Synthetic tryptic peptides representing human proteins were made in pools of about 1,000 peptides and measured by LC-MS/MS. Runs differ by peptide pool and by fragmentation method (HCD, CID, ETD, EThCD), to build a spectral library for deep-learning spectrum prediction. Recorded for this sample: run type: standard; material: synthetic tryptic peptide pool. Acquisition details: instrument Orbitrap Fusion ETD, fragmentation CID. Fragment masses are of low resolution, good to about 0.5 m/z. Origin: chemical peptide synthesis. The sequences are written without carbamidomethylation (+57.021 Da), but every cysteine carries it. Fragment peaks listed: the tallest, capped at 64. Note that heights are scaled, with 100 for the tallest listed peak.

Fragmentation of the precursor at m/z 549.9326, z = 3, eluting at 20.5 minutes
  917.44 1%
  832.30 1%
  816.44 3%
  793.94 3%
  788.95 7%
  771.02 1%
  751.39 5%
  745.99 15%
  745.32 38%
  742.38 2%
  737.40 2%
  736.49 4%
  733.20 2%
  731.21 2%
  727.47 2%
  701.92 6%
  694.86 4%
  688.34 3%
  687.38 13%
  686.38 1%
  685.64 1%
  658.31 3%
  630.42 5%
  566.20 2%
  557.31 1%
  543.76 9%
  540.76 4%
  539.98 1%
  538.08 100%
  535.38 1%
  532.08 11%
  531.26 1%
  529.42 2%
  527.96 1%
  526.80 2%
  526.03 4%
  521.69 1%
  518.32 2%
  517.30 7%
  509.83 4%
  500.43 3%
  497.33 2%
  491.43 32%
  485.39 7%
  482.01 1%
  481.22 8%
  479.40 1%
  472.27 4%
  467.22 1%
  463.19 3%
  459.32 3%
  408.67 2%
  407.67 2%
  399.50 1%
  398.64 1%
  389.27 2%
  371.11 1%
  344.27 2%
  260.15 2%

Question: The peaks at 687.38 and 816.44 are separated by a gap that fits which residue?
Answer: With a residue mass of 129.04, glutamate (E) matches the gap of 129.06.

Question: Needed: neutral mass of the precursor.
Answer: The value is 1646.776 Da, the product of (m/z − 1.00728) and 3.

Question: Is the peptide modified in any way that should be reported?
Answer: Nope.

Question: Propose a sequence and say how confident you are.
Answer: ASSSSHSSTEGLQELK
Probability: 99%

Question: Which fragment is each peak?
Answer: y3 389.27, y4 517.30, y6 687.38, y7 816.44, y8 2+ 459.32, y12 2+ 658.31, y13 2+ 701.92, y14 2+ 745.32, y15 2+ 788.95, b8 731.21, b10 2+ 481.22, b11 2+ 509.83, b12 2+ 566.20, b14 2+ 694.86, b15 2+ 751.39, y14-H2O 3+ 491.43, y4 M+1 518.32, y6 M+1 688.34

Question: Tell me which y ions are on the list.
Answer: y3, y4, y6, y7, y8, y12, y13, y14 and y15.

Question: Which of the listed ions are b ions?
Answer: b8, b10, b11, b12, b14 and b15.

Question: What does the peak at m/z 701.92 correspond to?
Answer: m/z 701.92, ion y13 2+, the last 13 residues (SSHSSTEGLQELK), charge 2+.